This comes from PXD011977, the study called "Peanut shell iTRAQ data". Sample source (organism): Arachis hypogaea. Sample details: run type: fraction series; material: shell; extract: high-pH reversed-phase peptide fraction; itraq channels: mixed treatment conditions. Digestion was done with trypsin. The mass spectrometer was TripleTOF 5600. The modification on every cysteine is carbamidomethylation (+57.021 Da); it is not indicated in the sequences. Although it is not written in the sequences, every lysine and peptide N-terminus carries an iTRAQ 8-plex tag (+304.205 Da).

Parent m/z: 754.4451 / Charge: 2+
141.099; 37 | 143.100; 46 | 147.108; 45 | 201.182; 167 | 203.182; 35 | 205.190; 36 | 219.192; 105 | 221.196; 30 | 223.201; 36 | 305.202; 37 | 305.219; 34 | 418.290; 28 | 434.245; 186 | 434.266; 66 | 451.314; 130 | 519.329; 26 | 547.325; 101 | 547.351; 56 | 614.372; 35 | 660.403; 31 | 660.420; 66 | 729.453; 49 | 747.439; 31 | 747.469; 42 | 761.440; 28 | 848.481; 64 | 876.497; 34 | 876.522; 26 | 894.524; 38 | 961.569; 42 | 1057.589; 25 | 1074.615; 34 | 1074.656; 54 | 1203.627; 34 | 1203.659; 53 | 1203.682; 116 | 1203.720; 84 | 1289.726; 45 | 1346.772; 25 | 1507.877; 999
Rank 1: ELLSFYK [firm, 99%]
Formula: C58[13C]14H114N14[15N]2O18; Theoretical neutral mass: 1506.8907 Da; Mass error: -10.0 ppm; Intensity explained: 19%; Bond coverage: 6 of 6; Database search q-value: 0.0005
Labelled peaks: 451.31: y1, 614.37: y2, 660.42: b3, 729.45: b4-H2O, 747.47: b4, 761.44: y3, 848.48: y4, 876.52: b5-H2O, 894.52: b5, 961.57: y5, 1057.59: b6, 1074.66: y6